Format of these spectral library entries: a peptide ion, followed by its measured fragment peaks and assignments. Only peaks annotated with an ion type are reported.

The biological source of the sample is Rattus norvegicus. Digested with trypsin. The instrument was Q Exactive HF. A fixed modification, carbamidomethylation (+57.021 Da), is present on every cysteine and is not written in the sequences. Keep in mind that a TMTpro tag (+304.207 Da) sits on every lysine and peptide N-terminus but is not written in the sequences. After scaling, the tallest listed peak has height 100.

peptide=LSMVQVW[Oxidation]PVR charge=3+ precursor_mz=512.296
112.087	1	immonium R-NH3
158.092	3	y1-NH3
169.133	9	int PV-CO
175.119	25	y1
186.123	2	y3²⁺
197.128	6	int PV
200.139	4	int VQ-CO
228.134	8	int VQ
257.161	3	y2-NH3
274.155	3	int VW[Oxidation]-CO
274.187	2	y2
300.134	2	int W[Oxidation]P
302.150	4	int VW[Oxidation]
305.214	7	whole tag
353.229	2	y3-H2O
354.213	19	y3-NH3
371.240	54	y3
390.303	7	a1
399.203	4	int VW[Oxidation]P
418.298	30	b1
430.208	2	int QVW[Oxidation]
477.335	4	a2
487.320	20	b2-H2O
505.330	70	b2
555.303	14	y4-H2O
556.287	7	y4-NH3
573.314	51	y4
608.376	24	a3
618.360	17	b3-H2O
636.371	100	b3
672.382	59	y5
707.444	7	a4
735.438	36	b4
783.414	27	y6-NH3
800.440	48	y6
835.502	3	a5
863.497	24	b5
882.480	1	y7-NH3
899.509	8	y7
962.566	5	b6
Match confidence: 90%